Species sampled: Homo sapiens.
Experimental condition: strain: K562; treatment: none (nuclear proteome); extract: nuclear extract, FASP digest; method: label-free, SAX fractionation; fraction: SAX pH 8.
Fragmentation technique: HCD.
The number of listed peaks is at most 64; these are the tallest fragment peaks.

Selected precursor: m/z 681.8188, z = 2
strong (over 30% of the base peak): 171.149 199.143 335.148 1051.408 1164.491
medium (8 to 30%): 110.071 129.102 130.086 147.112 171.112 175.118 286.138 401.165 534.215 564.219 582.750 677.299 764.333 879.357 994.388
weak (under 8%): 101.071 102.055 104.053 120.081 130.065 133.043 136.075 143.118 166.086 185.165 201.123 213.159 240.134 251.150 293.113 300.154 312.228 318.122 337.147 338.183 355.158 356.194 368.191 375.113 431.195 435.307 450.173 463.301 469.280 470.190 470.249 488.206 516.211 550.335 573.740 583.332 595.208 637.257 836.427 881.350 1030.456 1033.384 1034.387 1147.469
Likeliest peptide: VVLGDDSLNDC(cam)R
Chance of being right: 99%
Mods: carbamidomethylation on C11; Calculated mass: 1361.6245 Da; Matched intensity: 76%; Bond coverage: 10 of 11; Organism: Homo sapiens; Neutral mass: 1361.623 Da; Order not fixed by the main ion series: none
Identified fragments: immonium C(cam) = 133.043, internal LG-CO = 143.118, internal LG = 171.112, a2 = 171.149, y1 = 175.118, internal VL-CO = 185.165, b2 = 199.143, internal SL = 201.123, internal VL = 213.159, internal LGD = 286.138, b3 = 312.228, y2-NH3 = 318.122, y2 = 335.148, internal GDDS = 375.113, internal LGDD = 401.165, y3 = 450.173, y4 = 564.219, y10-H2O++ = 573.740, y10++ = 582.750, y5 = 677.299, y6 = 764.333, y7 = 879.357, y8 = 994.388, y9-NH3 = 1034.387, y9 = 1051.408, y10-NH3 = 1147.469, y10 = 1164.491